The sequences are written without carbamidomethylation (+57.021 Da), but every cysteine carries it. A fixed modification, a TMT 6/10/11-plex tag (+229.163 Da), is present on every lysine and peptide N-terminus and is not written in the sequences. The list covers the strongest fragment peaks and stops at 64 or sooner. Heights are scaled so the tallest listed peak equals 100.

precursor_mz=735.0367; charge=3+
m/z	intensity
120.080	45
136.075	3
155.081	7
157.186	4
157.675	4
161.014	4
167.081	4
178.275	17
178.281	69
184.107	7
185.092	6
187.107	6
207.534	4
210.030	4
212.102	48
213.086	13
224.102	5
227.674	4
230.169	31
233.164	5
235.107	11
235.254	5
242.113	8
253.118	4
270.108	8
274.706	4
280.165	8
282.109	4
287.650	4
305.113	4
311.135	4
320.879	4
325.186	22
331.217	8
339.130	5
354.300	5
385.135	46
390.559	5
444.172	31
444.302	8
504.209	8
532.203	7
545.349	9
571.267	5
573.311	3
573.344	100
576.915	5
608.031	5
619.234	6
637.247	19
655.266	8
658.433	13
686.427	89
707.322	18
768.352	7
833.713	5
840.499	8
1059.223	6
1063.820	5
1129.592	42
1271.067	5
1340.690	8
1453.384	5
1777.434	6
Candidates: {"TLEIPGSSDPNIIPDGDFS": "almost certain"}
Modified residues: only the fixed ones
Molecular formula: C94[13C]4H152N21[15N]O35
Precursor error: -0.6 ppm
Matched intensity: 69%
Backbone bonds with an ion: 9 of 18
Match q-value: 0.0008
Observed mass: 2202.088 Da
Assigned peaks:
| m/z | ion |
|---|---|
| 253.118 | y2 |
| 637.247 | y6 |
| 331.217 | b1 |
| 444.302 | b2 |
| 573.344 | b3 |
| 686.427 | b4 |
| 840.499 | b6 |
| 1129.592 | b9 |
| 1340.690 | b11 |
| 235.107 | y2-H2O |
| 619.234 | y6-H2O |
| 545.349 | a3 |
| 658.433 | a4 |
| 155.081 | int(PG) |
| 184.107 | int(PN-CO) |
| 185.092 | int(DP-CO) |
| 212.102 | int(PN) |
| 213.086 | int(DP) |
| 224.102 | int(PGS-H2O) |
| 242.113 | int(PGS) |
| 270.108 | int(PDG) |
| 325.186 | int(PNI) |
| 385.135 | int(PDGD) |
| 444.172 | int(PGSSD) |
| 532.203 | int(PDGDF) |
| 120.080 | immonium F |
| 230.169 | whole tag |

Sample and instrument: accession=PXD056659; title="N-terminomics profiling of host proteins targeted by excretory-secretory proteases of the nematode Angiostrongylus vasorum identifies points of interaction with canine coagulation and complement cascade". The study covers Canis lupus familiaris and Angiostrongylus vasorum. Recorded for this sample: material: plasma (citrate); health: healthy; tmt channels: Angiostrongylus vasorum ESP-treated and PBS control, 5 dogs each; extract: post-polymer N-terminal peptides (TAILS). Digestion enzyme: trypsin. Fragmentation: HCD; instrument: Orbitrap Fusion Lumos.